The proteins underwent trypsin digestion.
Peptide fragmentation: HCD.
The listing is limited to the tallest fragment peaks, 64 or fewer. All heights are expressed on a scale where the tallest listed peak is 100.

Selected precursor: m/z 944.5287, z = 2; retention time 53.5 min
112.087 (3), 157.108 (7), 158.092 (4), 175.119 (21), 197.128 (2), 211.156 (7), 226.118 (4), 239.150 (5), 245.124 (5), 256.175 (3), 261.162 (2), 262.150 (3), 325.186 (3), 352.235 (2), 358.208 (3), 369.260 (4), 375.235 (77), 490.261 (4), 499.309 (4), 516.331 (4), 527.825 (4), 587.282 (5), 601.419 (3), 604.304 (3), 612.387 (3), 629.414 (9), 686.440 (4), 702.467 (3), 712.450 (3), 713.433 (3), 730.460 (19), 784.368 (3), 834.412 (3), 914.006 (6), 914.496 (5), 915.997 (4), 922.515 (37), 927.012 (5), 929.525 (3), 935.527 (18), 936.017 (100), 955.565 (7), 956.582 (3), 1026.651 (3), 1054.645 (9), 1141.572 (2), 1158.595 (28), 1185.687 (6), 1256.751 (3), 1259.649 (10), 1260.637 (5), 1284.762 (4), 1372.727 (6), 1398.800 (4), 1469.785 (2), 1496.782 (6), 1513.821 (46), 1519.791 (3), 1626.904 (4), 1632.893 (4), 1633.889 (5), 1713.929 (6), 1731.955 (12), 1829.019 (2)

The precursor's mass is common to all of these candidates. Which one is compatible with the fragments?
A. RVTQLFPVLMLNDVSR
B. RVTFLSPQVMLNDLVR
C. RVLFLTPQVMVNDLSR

C (RVLFLTPQVMVNDLSR).

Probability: 0.99
What each peak is:
m/z 175.119: y1
m/z 262.150: y2
m/z 375.235: y3
m/z 490.261: y4
m/z 604.304: y5
m/z 834.412: y7
m/z 1158.595: y10
m/z 1259.649: y11
m/z 1372.727: y12
m/z 1519.791: y13
m/z 1632.893: y14
m/z 1731.955: y15
m/z 256.175: b2
m/z 369.260: b3
m/z 516.331: b4
m/z 629.414: b5
m/z 730.460: b6
m/z 955.565: b8
m/z 1054.645: b9
m/z 527.825: b9++
m/z 1185.687: b10
m/z 1284.762: b11
m/z 1398.800: b12
m/z 1513.821: b13
m/z 1626.904: b14
m/z 1713.929: b15
m/z 157.108: y1-H2O
m/z 158.092: y1-NH3
m/z 245.124: y2-NH3
m/z 358.208: y3-NH3
m/z 587.282: y5-NH3
m/z 1141.572: y10-NH3
m/z 239.150: b2-NH3
m/z 352.235: b3-NH3
m/z 499.309: b4-NH3
m/z 612.387: b5-NH3
m/z 712.450: b6-H2O
m/z 713.433: b6-NH3
m/z 1496.782: b13-NH3
m/z 601.419: a5
m/z 702.467: a6
m/z 1026.651: a9
m/z 1256.751: a11
m/z 935.527: precursor-H2O++
m/z 936.017: precursor-NH3++
m/z 226.118: internal PQ
m/z 261.162: internal LF
m/z 325.186: internal PQV
m/z 112.087: imm. R-NH3
m/z 1633.889: y14 13C